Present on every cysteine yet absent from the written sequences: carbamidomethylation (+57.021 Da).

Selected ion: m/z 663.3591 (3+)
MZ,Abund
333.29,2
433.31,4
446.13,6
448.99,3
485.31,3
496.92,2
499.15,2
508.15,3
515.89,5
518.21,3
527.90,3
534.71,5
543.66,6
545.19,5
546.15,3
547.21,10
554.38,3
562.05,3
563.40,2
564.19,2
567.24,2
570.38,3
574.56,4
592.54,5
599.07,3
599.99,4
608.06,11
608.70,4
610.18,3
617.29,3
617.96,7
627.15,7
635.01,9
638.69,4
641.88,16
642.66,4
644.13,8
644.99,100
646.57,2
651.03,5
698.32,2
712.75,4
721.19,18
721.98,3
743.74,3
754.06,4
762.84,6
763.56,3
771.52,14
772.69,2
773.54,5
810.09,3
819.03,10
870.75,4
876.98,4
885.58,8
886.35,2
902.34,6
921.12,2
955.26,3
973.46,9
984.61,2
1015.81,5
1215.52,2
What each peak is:
mz,ion
446.13,y4+
547.21,y5+ +T
773.54,y7+ +LL
973.46,y9+ +AE
508.15,b10++
1215.52,b12+ +AE
608.06,b12++
721.19,b14++ +LL
771.52,b15++ +T
885.58,y8-NH3+ or b17++
Suggested sequence: AGTNLDDKSIAELLTLDAK, probability 99%
Calculated monoisotopic mass: 1987.0474 Da; Precursor mass error: +4.1 ppm; Matched intensity: 21%; Protein match: Probable manganese-dependent inorganic pyrophosphatase (ppaC, A0A2T5IKW1)

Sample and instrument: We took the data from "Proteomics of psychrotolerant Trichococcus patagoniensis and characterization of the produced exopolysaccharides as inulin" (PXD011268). The sample was prepared from Trichococcus patagoniensis. Recorded for this sample: strain: DSM 18806T; material: cells; treatment: growth at 0 °C; extract: French press lysate, in-gel tryptic digest; fraction: gel slice c. Proteins were subjected to digestion with trypsin. Peptides were fragmented with CID and the spectra were recorded on LTQ Orbitrap. Fragment tolerance: 0.5 m/z.